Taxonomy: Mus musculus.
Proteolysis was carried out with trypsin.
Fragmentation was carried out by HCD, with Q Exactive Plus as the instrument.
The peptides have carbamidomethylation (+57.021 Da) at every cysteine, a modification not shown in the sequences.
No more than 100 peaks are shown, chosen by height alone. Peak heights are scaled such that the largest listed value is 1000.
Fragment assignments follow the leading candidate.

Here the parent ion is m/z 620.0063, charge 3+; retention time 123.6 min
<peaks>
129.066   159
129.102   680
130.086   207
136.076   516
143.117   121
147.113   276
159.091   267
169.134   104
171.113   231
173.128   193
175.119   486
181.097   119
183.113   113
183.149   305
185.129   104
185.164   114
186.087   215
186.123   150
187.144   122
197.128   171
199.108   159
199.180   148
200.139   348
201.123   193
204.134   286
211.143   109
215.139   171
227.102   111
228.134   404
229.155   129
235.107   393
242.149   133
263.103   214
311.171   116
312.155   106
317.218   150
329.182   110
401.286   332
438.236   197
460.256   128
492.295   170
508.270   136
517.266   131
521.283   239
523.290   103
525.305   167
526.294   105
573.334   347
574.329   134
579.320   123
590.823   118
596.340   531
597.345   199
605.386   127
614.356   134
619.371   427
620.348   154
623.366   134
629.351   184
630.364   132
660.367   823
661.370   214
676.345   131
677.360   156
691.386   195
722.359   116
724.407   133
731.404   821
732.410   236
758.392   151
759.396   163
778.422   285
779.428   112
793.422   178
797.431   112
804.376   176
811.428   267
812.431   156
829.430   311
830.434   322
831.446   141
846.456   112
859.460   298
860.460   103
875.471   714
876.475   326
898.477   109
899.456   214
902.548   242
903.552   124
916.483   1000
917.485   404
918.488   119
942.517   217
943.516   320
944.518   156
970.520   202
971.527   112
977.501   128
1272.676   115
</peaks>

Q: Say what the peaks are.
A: y1 at 175.12 | y3 at 401.29 | y5 at 573.33 | y6 at 660.37 | y7 at 731.40 | y8 at 859.46 | y9 at 916.48 | b3 at 329.18 | b6 at 614.36 | b10 at 942.52 | y9-18 at 898.48 | y9-17 at 899.46 | b3-18 at 311.17 | b3-17 at 312.16 | b5-18 at 525.31 | b6-18 at 596.34 | b9-18 at 811.43 | b6-18+i at 597.35 | y6+i at 661.37 | y7+i at 732.41 | b9-18+i at 812.43 | y8+i at 860.46 | y9+i at 917.49 | y9+2i at 918.49

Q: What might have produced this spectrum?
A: QTVLTAAGSIGQASGDLLR, very strong

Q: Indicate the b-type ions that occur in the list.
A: b3, b6 and b10.

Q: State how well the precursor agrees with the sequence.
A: Against the calculated m/z of 620.0058, the error is +0.8 ppm.